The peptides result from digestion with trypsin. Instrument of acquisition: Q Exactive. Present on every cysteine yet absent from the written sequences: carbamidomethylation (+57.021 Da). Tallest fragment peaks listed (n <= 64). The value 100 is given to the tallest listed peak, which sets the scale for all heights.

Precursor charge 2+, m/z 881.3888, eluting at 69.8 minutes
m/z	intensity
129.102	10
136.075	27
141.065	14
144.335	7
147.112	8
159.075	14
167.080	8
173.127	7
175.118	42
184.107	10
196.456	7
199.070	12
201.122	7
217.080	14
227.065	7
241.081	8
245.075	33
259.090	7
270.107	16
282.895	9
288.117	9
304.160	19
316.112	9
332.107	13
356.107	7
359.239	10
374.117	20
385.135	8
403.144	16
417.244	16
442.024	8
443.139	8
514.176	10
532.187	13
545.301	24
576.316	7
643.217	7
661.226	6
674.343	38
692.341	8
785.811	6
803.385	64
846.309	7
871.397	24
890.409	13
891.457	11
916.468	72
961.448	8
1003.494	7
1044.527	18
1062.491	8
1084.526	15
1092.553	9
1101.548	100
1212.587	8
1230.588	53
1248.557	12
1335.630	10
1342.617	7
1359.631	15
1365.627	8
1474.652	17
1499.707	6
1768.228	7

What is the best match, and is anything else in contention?
ASEDEEGQLEEQIER [99%]

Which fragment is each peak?
141.065  b2-H2O
159.075  b2
175.118  y1
199.070  int(SE-H2O)
217.080  int(SE)
227.065  int(ED-H2O)
241.081  int(EE-H2O)
245.075  int(ED)
259.090  int(EE)
270.107  b3-H2O
288.117  b3
304.160  y2
316.112  int(EEG)
332.107  int(SED)
356.107  int(EDE-H2O)
374.117  int(EDE)
385.135  b4-H2O
403.144  b4
417.244  y3
514.176  b5-H2O
532.187  b5
545.301  y4
643.217  b6-H2O
661.226  b6
674.343  y5
803.385  y6
846.309  b8
916.468  y7
1044.527  y8
1084.526  y9-NH3
1101.548  y9
1212.587  y10-H2O
1230.588  y10
1359.631  y11
1474.652  y12

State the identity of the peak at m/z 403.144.
m/z 403.144, ion b4, the first 4 residues (ASED), charge 1+.